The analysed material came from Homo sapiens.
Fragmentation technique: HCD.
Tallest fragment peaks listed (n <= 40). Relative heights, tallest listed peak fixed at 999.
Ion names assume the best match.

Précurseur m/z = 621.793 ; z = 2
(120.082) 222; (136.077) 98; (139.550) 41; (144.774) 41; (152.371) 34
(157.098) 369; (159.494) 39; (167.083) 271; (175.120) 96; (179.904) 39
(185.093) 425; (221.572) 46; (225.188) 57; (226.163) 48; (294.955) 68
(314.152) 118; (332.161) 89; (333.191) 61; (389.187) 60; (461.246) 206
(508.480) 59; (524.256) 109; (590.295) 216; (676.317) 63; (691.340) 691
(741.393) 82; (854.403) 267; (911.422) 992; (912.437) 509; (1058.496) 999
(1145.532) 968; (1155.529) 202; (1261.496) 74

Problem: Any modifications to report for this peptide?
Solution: Modifications to report: none.

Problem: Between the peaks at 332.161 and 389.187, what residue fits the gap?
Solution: A gap of 57.026 fits glycine (G), residue mass 57.021.

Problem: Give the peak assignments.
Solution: y1 +R = 175.120, y3 +SA = 333.191, y4 +Q = 461.246, y5 +E = 590.295, y6 +T = 691.340, y7 +Y = 854.403, y8 +G = 911.422, y9 +F = 1058.496, y10 +S = 1145.532, b2 +PS = 185.093, b3 +F = 332.161, b4 +G = 389.187, b2-H2O = 167.083, b3-H2O = 314.152, a2 = 157.098, F immonium = 120.082, Y immonium = 136.077

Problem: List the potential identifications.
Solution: PSFGYTEQSAR, probability 0.99